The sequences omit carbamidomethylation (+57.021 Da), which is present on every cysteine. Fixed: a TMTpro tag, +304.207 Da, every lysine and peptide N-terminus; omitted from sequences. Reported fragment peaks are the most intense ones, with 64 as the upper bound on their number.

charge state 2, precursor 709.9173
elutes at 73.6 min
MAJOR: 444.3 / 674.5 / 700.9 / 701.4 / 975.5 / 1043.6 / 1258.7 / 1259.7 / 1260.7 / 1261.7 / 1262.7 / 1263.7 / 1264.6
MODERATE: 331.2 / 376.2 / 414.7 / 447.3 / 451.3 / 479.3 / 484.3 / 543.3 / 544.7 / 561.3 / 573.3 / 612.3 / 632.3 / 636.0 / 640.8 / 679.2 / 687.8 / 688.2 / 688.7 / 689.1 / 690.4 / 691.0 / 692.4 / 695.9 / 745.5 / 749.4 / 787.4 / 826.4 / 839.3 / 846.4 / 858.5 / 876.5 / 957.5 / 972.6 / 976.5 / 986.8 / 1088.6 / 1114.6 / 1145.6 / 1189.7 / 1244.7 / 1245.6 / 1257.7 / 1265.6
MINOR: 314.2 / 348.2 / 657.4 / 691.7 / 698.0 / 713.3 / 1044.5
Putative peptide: AANALTELGVR (0.99)
Molecular formula: C55[13C]7H108N16[15N]2O19; Backbone bonds with an ion: 10 of 10; From protein: Acetyl-coenzyme A synthetase (acsA, A0A291QD06); Location: 122-132; Protein's organism: Streptomyces formicae; Order not fixed by the main ion series: none
Marked peaks: y3-NH3 314.2, y3 331.2, a1 348.2, b1 376.2, y4 444.3, b2 447.3, b3-H2O 543.3, b3 561.3, y5 573.3, b4 632.3, y6-NH3 657.4, y6 674.5, precursor-H2O²⁺ 700.9, b5 745.5, y7 787.4, b6 846.4, y8 858.5, b7-H2O 957.5, y9 972.6, b7 975.5, b7 iso1 976.5, y10 1043.6, y10 iso1 1044.5, b8 1088.6, b9 1145.6, b10 1244.7, b10 iso1 1245.6

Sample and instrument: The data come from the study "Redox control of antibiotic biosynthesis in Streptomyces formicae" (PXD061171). Sample species: Streptomyces formicae. Recorded for this sample: material: whole-cell biomass; medium: SFM agar; time: 5 days growth. Proteolytic enzyme: trypsin. Mass spectrometer: Orbitrap Eclipse. Fragmentation method: CID. The fragment scans are low resolution (about ±0.5 m/z).